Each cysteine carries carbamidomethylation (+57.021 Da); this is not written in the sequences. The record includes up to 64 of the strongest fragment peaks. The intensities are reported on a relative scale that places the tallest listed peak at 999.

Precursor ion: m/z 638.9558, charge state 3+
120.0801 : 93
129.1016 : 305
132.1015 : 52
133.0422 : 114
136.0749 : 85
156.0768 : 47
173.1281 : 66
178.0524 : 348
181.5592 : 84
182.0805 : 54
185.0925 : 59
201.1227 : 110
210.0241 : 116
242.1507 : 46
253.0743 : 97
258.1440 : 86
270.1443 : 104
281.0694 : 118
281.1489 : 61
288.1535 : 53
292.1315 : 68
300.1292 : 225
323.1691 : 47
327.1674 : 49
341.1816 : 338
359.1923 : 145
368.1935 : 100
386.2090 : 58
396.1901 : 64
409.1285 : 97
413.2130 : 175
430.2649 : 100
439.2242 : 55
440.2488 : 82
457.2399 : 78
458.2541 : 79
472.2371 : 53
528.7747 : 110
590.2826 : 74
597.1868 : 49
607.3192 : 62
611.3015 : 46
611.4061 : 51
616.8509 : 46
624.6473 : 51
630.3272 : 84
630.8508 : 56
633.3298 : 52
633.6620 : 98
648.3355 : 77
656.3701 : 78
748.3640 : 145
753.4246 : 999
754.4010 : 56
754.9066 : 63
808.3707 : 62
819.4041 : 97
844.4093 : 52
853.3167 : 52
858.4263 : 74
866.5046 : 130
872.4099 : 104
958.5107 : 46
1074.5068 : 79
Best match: KAAFTECCQAADKAACL [high, 90%]
Mods: only the fixed ones
Molecular formula: C78H127N23O27S3
Calculated mass: 1913.8434 Da
Error: +1.1 ppm
Protein: Albumin (ALB, P02768)
Order taken from the database: K1-E6, C8-Q9, A11-A15
Peaks accounted for:
120.0801 : 93 imm(F)
129.1016 : 305 ?
132.1015 : 52 y1+
133.0422 : 114 imm(C(cam))
136.0749 : 85 ?
156.0768 : 47 ?
173.1281 : 66 ?
178.0524 : 348 ?
181.5592 : 84 ?
182.0805 : 54 ?
185.0925 : 59 ?
201.1227 : 110 ?
210.0241 : 116 ?
242.1507 : 46 ?
253.0743 : 97 ?
258.1440 : 86 ?
270.1443 : 104 ?
281.0694 : 118 ?
281.1489 : 61 ?
288.1535 : 53 ?
292.1315 : 68 y2+
300.1292 : 225 ?
323.1691 : 47 ?
327.1674 : 49 ?
341.1816 : 338 ?
359.1923 : 145 ?
368.1935 : 100 ?
386.2090 : 58 ?
396.1901 : 64 ?
409.1285 : 97 ?
413.2130 : 175 ?
430.2649 : 100 ?
439.2242 : 55 ?
440.2488 : 82 ?
457.2399 : 78 ?
458.2541 : 79 ?
472.2371 : 53 ?
528.7747 : 110 ?
590.2826 : 74 ?
597.1868 : 49 ?
607.3192 : 62 ?
611.3015 : 46 ?
611.4061 : 51 ?
616.8509 : 46 ?
624.6473 : 51 ?
630.3272 : 84 b6-H2O+
630.8508 : 56 ?
633.3298 : 52 ?
633.6620 : 98 ?
648.3355 : 77 b6+
656.3701 : 78 ?
748.3640 : 145 y7+
753.4246 : 999 ?
754.4010 : 56 ?
754.9066 : 63 ?
808.3707 : 62 b7+
819.4041 : 97 y8+
844.4093 : 52 ?
853.3167 : 52 ?
858.4263 : 74 ?
866.5046 : 130 ?
872.4099 : 104 ?
958.5107 : 46 ?
1074.5068 : 79 ?

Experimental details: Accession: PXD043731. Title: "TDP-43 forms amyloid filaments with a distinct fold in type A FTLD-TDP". Origin (species): Homo sapiens. The protease here was chymotrypsin. Note that the data were acquired on Orbitrap Eclipse with HCD fragmentation.